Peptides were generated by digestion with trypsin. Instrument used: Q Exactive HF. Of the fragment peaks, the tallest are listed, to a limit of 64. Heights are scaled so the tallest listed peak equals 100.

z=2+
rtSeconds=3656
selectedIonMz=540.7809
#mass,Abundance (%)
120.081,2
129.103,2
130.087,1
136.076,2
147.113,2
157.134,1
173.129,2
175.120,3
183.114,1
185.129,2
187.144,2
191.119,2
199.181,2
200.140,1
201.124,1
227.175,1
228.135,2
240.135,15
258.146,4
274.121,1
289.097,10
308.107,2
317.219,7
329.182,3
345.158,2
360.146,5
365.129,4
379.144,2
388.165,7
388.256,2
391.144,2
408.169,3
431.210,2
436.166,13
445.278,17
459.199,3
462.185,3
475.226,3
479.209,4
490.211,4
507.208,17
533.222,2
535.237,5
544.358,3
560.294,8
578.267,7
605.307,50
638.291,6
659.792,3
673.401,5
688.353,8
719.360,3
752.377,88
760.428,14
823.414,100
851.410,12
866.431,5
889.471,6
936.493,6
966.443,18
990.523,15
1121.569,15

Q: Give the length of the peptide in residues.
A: A total of 11 residues.

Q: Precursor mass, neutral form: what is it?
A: 1079.547 Da = 2 × (m/z − 1.00728).

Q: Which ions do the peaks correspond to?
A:
y1	147.11
y3	317.22
y4	388.26
y5	445.28
y6	605.31
y7	752.38
y8	823.41
y9	936.49
b3	258.15
b4	329.18
y1-H2O	129.10
y1-NH3	130.09
y2-H2O	200.14
y2-NH3	201.12
b3-H2O	240.14
internal-IA-CO	157.13
internal-IA	185.13
internal-GAV	228.14
internal-C[+57.0215]GA	289.10
internal-FC[+57.0215]	308.11
internal-FC[+57.0215]G	365.13
internal-AFC[+57.0215]	379.14
internal-C[+57.0215]GAV	388.17
internal-AFC[+57.0215]G	436.17
immonium F	120.08

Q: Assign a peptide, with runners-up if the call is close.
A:
* GSIAFC[+57.0215]GAVAK (0.99)
Probable co-eluting peptide: LLM[+15.9949]QMTESELQKR/3 at m/z 541.61, with y1 175.12, b2 227.18, y4 544.36, y5 673.40, y6 760.43, y7 889.47, y8 990.52, y9 1121.57